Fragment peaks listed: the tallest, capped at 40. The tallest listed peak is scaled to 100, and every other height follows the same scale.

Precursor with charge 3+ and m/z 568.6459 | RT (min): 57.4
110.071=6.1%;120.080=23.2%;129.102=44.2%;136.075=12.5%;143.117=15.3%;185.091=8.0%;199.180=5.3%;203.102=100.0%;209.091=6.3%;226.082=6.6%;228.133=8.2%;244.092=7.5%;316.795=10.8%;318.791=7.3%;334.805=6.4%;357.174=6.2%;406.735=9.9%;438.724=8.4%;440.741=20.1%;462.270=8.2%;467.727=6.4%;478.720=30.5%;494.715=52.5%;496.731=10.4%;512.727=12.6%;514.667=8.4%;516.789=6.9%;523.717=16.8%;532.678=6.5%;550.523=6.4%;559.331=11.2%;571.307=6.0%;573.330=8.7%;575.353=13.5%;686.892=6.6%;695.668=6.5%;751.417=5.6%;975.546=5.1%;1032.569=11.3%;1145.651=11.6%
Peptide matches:
- GIKYIKDDVILNEPS, probability 90%
Chemical formula: C77H126N18O25; Explained intensity: 38%; Backbone bonds with an ion: 6 of 14; From protein: Integral membrane protein 2B (ITM2B, Q9Y287); Protein positions: 90-104; Observed mass: 1702.916 Da; Order taken from the database: G1-Y4, K6-V9, L11-N12, P14-S15
Explained peaks: 136.075 -> Y immonium; 143.117 -> a2; 185.091 -> y2-H2O; 203.102 -> y2; 357.174 -> int(LNE); 462.270 -> b4; 516.789 -> b9^2; 573.330 -> b10^2; 575.353 -> b5; 686.892 -> b12^2; 751.417 -> b13^2; 1032.569 -> b9; 1145.651 -> b10

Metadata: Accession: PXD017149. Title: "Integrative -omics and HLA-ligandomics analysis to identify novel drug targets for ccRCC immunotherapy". Material from Homo sapiens was analysed. The samples were not digested with a protease. MS instrument: LTQ Orbitrap | fragmentation: HCD.